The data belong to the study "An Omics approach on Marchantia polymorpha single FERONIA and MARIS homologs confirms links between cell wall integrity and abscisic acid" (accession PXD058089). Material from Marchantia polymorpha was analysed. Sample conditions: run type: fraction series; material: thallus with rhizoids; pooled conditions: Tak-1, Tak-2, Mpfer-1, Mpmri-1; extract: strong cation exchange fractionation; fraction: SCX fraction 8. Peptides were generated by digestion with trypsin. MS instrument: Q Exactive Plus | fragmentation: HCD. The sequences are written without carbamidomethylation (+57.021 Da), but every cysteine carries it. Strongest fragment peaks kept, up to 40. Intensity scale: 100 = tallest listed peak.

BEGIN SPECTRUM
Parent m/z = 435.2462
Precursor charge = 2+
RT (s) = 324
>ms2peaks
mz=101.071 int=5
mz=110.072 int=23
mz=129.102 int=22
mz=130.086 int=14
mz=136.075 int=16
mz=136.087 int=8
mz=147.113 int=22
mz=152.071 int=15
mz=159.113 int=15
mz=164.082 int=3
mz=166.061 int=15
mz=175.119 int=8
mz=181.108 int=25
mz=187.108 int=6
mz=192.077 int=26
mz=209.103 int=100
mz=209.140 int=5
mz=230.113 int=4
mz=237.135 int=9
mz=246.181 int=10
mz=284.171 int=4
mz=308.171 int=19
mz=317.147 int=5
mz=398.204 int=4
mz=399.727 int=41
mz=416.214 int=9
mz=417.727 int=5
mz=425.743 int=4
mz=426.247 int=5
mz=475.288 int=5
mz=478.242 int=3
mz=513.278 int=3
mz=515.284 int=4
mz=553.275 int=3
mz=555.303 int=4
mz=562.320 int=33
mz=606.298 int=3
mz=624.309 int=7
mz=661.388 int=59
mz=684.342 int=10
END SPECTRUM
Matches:
* AHVSTQVK (99%)
Mods: none; Elemental formula: C37H64N12O12; Mass error: +1.4 ppm; Backbone bonds with an ion: 6 of 7; Organism: Marchantia polymorpha
Labelled peaks: {"imm(Q)": 101.07, "imm(H)": 110.07, "y1-18": 129.10, "y1-17": 130.09, "y1": 147.11, "int(VS-28)": 159.11, "a2": 181.11, "int(VS)": 187.11, "b2": 209.10, "int(HV-28)": 209.14, "int(TQ)": 230.11, "int(HV)": 237.14, "y2": 246.18, "b3": 308.17, "int(STQ)": 317.15, "y7(2+)": 399.73, "int(VSTQ)": 416.21, "y4": 475.29, "b5-18": 478.24, "y5": 562.32, "b6-18": 606.30, "b6": 624.31, "y6": 661.39}